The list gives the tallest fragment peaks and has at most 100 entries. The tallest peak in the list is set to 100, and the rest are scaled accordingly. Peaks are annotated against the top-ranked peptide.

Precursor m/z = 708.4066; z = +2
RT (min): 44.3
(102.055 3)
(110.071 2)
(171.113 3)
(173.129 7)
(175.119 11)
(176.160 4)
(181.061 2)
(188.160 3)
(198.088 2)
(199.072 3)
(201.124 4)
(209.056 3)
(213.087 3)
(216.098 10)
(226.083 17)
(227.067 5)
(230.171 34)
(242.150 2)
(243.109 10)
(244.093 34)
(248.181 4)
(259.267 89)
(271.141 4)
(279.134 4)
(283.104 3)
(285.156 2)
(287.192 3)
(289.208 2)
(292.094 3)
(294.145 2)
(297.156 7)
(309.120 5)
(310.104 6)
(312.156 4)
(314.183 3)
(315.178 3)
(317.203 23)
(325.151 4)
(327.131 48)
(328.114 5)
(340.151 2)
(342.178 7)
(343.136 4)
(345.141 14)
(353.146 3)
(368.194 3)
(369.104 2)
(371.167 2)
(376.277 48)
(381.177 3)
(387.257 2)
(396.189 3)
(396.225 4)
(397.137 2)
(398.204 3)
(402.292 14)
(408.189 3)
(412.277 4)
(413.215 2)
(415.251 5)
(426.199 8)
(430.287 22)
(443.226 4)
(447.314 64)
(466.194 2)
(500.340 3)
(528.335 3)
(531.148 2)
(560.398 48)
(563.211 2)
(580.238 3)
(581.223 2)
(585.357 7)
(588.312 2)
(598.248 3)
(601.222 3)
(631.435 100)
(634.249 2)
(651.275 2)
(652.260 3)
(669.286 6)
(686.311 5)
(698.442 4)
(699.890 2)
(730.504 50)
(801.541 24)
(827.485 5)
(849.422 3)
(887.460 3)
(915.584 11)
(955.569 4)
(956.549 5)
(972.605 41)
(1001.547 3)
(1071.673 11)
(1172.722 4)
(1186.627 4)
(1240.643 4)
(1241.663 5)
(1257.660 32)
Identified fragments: y1 +K[+229.1629] (376.277), y2 +A (447.314), y3 +L (560.398), y4 +A (631.435), y5 +V (730.504), y6 +A (801.541), y7 +N (915.584), y8 +G (972.605), y9 +V (1071.673), y10 +T (1172.722), b2 +NE (244.093), b3 +T (345.141), b7 (686.311), y2-NH3 (430.287), b2-H2O (226.083), b2-NH3 (227.067), b3-H2O (327.131), b3-NH3 (328.114), b4-H2O (426.199), b6-NH3 (598.248), b7-NH3 (669.286), a2 (216.098), precursor-NH3^2+ (699.890), int(AV) (171.113), int(TV-CO) (173.129), int(TV) (201.124), int(AVA) (242.150), int(GNA) (243.109), int(VGN) (271.141), int(NAV) (285.156), int(VGNA) (342.178), Imm-E (102.055), whole tag (230.171)
Candidate peptides:
- NETVGNAVALAK[+229.1629] (prob. 99%)
PTMs: a TMT 6/10/11-plex tag on K12 | Theoretical neutral mass: 1414.7983 Da | Precursor mass error: +0.3 ppm | Share of listed intensity explained: 64% | Cleavages seen: 10 of 11 | Taxon: Bacillus subtilis | Order taken from the database: N1-E2

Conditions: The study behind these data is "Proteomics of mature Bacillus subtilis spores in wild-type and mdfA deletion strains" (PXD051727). Organism(s): Bacillus subtilis PY79. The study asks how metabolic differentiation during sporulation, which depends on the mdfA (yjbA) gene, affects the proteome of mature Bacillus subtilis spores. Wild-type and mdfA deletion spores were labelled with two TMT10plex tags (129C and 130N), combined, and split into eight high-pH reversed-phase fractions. Sample conditions: strain: PY79; material: mature spores; extract: high pH reversed-phase peptide fraction; fraction: 2. The proteins underwent trypsin digestion. Spectra from Orbitrap Fusion.